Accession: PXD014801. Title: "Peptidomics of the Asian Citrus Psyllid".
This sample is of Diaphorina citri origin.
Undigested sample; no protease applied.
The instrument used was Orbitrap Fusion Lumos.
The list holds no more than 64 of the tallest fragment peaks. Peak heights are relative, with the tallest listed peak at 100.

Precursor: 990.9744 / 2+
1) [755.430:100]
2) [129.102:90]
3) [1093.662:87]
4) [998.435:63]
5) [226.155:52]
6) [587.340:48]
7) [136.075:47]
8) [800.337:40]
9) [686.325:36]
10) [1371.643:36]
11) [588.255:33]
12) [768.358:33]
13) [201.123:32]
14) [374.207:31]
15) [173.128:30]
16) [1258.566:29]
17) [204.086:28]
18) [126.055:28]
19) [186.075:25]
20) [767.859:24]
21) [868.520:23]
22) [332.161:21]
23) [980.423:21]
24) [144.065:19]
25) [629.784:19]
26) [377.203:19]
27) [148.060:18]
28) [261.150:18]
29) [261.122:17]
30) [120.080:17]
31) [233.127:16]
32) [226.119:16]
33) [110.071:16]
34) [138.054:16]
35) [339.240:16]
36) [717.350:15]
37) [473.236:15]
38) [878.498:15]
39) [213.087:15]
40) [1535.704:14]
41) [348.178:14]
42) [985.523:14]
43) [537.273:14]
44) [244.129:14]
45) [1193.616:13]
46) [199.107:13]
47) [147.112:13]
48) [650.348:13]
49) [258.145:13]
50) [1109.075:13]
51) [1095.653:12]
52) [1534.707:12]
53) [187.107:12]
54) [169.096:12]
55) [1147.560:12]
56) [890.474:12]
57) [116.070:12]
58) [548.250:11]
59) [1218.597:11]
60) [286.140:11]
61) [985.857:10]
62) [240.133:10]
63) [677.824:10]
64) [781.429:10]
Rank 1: KSAGEDPDPTPYLYVSLE, near certain, 99%
Calculated monoisotopic mass: 1979.9364 Da | Mass error: -1.1 ppm | Intensity explained: 35% | Bond coverage: 10 of 17 | Protein's organism: Diaphorina citri | Precursor neutral mass: 1979.934 Da | Order not fixed by the main ion series: K1-E5, P7-D8, P9-T10, S16-L17
Peak annotations: 148.06: y1; 348.18: y3; 473.24: b5; 588.26: b6; 800.34: b8; 998.44: b10; 548.25: b11^2; 1258.57: b12; 629.78: b12^2; 1371.64: b13; 686.33: b13^2; 1534.71: b14; 767.86: b14^2; 199.11: b2-NH3; 980.42: b10-H2O; 677.82: b13-NH3^2; 374.21: int(PYL); 537.27: int(PYLY); 136.08: imm. Y; 768.36: b14^2 13C; 1535.70: b14 13C